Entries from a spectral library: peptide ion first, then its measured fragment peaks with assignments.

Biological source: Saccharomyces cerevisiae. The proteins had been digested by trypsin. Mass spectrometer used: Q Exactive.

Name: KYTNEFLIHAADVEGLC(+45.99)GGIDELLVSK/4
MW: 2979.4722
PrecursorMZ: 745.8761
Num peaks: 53
215.101 10 int(DV)
215.139 10 y4-NH3++
217.135 15
234.124 29
234.144 53 y2
243.135 10 int(EL)
244.165 12
262.117 38
315.130 10
333.213 18 y3
342.179 13
358.162 18 int(IDE)
370.177 18
375.201 45 b3-H2O
397.689 11
409.215 11
416.281 10
441.209 14
446.294 39 y4
451.196 20
471.244 19 int(IDEL)
479.192 13
496.216 16
507.249 11 b4
542.292 20
559.378 16 y5
569.269 55
578.261 12
599.312 42
605.325 13
682.354 37
688.416 15 y6
702.352 54 b12++
712.399 21
751.882 13 b13++
786.468 19
803.450 100 y7
811.461 36
816.417 13 b14++
832.463 12
836.512 13
844.910 66 b15++
865.473 21
885.537 15
916.540 12 y8
924.550 31
973.564 15 y9
978.568 13
986.588 70
1030.575 43 y10
1032.971 14 b19++
1115.623 49
1179.567 41 y11
Confidence in the match: 99%